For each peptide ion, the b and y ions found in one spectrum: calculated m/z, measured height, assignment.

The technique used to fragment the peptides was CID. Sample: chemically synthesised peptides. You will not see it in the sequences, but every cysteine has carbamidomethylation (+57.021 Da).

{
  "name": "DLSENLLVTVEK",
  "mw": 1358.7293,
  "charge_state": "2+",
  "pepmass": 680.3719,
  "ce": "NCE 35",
  "mz_values": [229.118, 276.155, 316.150, 375.224, 445.193, 458.279, 476.271, 559.236, 566.316, 575.340, 622.858, 672.320, 688.424, 785.404, 801.508, 884.472, 915.551, 985.520, 1044.594, 1084.589, 1131.626, 1213.631],
  "intensity_values": [90, 100, 50, 140, 30, 30, 999, 60, 290, 480, 20, 170, 450, 170, 160, 380, 330, 100, 160, 50, 470, 40],
  "annotation": ["b2", "y2", "b3", "y3", "b4", "y8++", "y4", "b5", "y10++", "y5", "y11++", "b6", "y6", "b7", "y7", "b8", "y8", "b9", "y9", "b10", "y10", "b11"]
}

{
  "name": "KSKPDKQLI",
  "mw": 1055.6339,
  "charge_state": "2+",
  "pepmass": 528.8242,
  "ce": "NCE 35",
  "mz_values": [216.134, 245.186, 342.706, 344.229, 357.213, 373.245, 406.735, 421.261, 441.282, 463.277, 464.777, 501.340, 556.309, 616.366, 684.404, 713.419, 812.462, 841.514, 928.546],
  "intensity_values": [40, 60, 50, 100, 20, 30, 60, 40, 30, 999, 220, 180, 130, 10, 80, 250, 110, 40, 140],
  "annotation": ["b2", "y2", "b6++", "b3", "y6++", "y3", "b7++", "y7++", "b4", "b8++", "y8++", "y4", "b5", "y5", "b6", "y6", "b7", "y7", "y8"]
}

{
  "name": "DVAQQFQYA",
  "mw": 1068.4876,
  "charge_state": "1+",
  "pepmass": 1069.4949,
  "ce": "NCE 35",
  "mz_values": [528.245, 542.257, 656.304, 689.325, 784.362, 817.384, 855.400, 954.468, 980.447],
  "intensity_values": [20, 80, 50, 230, 80, 280, 70, 40, 999],
  "annotation": ["y4", "b5", "y5", "b6", "y6", "b7", "y7", "y8", "b8"]
}

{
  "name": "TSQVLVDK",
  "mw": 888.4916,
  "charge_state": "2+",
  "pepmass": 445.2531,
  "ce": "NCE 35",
  "mz_values": [147.113, 189.087, 262.140, 317.146, 351.213, 361.208, 394.729, 416.214, 474.292, 529.298, 573.361, 628.366, 701.419, 743.393, 788.451],
  "intensity_values": [70, 350, 230, 90, 210, 240, 110, 210, 390, 140, 609, 130, 999, 100, 100],
  "annotation": ["y1", "b2", "y2", "b3", "y6++", "y3", "y7++", "b4", "y4", "b5", "y5", "b6", "y6", "b7", "y7"]
}

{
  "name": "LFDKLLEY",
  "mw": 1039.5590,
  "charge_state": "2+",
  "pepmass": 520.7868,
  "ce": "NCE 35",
  "mz_values": [182.081, 261.160, 311.124, 376.187, 424.208, 430.250, 464.245, 504.282, 537.292, 617.366, 665.387, 730.450, 780.414, 859.492, 927.482],
  "intensity_values": [250, 250, 90, 50, 40, 110, 20, 40, 20, 60, 60, 380, 999, 649, 100],
  "annotation": ["y1", "b2", "y2", "b3", "y3", "b7++", "y7++", "b4", "y4", "b5", "y5", "b6", "y6", "b7", "y7"]
}

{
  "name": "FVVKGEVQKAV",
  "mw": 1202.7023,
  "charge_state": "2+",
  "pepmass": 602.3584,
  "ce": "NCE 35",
  "mz_values": [189.123, 247.144, 272.676, 317.218, 330.689, 337.198, 346.213, 429.756, 444.253, 445.277, 474.307, 479.290, 508.300, 528.824, 531.329, 544.345, 660.372, 673.388, 730.409, 759.440, 858.504, 887.499, 957.573, 1015.594],
  "intensity_values": [30, 250, 10, 90, 10, 20, 60, 40, 20, 40, 40, 210, 90, 90, 60, 999, 50, 30, 210, 130, 120, 380, 110, 100],
  "annotation": ["y2", "b2", "y5++", "y3", "b6++", "y6++", "b3", "y8++", "b8++", "y4", "b4", "y9++", "b9++", "y10++", "b5", "y5", "b6", "y6", "y7", "b7", "y8", "b8", "y9", "b9"]
}

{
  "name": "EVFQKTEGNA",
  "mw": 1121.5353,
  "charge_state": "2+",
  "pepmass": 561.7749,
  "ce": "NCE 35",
  "mz_values": [204.098, 229.118, 261.119, 374.185, 376.187, 390.162, 431.719, 447.719, 460.230, 491.210, 497.254, 504.245, 517.251, 619.305, 632.340, 733.388, 747.363, 862.430, 894.432, 919.452],
  "intensity_values": [46, 138, 115, 57, 57, 69, 23, 999, 11, 184, 46, 115, 241, 620, 34, 34, 310, 126, 505, 34],
  "annotation": ["y2", "b2", "y3", "y7++", "b3", "y4", "b7++", "y8++", "b8++", "y5", "y9++", "b4", "b9++", "y6", "b5", "b6", "y7", "b7", "y8", "b8"]
}

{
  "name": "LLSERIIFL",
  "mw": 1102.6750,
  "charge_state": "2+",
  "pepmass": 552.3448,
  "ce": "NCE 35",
  "mz_values": [227.175, 279.170, 314.207, 356.721, 392.254, 413.263, 439.261, 443.250, 486.797, 495.803, 505.338, 599.351, 661.440, 712.435, 790.482, 825.519, 877.514, 972.588, 990.598],
  "intensity_values": [90, 480, 20, 10, 40, 40, 130, 20, 569, 100, 30, 40, 40, 130, 30, 999, 450, 170, 30],
  "annotation": ["b2", "y2", "b3", "b6++", "y3", "b7++", "y7++", "b4", "b8++", "y8++", "y4", "b5", "y5", "b6", "y6", "b7", "y7", "b8", "y8"]
}

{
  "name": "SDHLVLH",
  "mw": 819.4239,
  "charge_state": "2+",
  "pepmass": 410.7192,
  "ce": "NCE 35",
  "mz_values": [156.077, 203.066, 269.161, 276.642, 309.690, 333.184, 340.125, 367.203, 368.229, 453.209, 481.313, 552.278, 618.372, 665.362],
  "intensity_values": [390, 20, 90, 60, 999, 10, 130, 90, 130, 100, 230, 140, 80, 250],
  "annotation": ["y1", "b2", "y2", "b5++", "y5++", "b6++", "b3", "y6++", "y3", "b4", "y4", "b5", "y5", "b6"]
}

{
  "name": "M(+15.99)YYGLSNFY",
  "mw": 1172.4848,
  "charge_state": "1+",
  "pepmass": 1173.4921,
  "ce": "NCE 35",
  "mz_values": [474.169, 530.225, 531.191, 643.309, 644.275, 700.330, 731.307, 845.350, 863.393, 992.418, 1026.457],
  "intensity_values": [80, 20, 50, 30, 230, 140, 100, 200, 380, 999, 10],
  "annotation": ["b3", "y4", "b4", "y5", "b5", "y6", "b6", "b7", "y7", "b8", "y8"]
}